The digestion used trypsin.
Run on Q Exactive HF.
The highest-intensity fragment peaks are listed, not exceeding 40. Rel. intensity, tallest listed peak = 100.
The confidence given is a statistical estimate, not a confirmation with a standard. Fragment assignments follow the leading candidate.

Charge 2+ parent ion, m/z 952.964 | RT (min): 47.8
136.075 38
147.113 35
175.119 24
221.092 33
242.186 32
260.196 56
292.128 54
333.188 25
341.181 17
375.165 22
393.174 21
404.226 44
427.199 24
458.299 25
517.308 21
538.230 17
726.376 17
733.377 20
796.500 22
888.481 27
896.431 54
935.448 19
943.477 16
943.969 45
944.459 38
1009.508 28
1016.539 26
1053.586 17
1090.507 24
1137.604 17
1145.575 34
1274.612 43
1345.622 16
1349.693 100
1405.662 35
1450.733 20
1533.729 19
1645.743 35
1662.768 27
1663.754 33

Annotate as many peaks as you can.
147.113	y1 +K
260.196	y2 +I
733.377	y6
1137.604	y9 +KIY
1349.693	y11 +PD
1450.733	y12 +T
221.092	b2 +YG
292.128	b3 +A
896.431	b8
1009.508	b9 +I
1645.743	b14
242.186	y2-H2O
538.230	b5-H2O
943.969	precursor-H2O++
944.459	precursor-NH3++
341.181	internal PDK
393.174	internal GAYT
136.075	immonium Y

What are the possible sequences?
YGAYTPDKIYTEQDIK, secure

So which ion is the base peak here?
Assignment for m/z 1349.693: y11, i.e. the last 11 residues (PDKIYTEQDIK), charge 1+.

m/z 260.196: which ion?
At m/z 260.196 the ion is y2, which denotes the last 2 residues (IK), charge 1+.

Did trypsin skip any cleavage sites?
1, C-terminal to K8.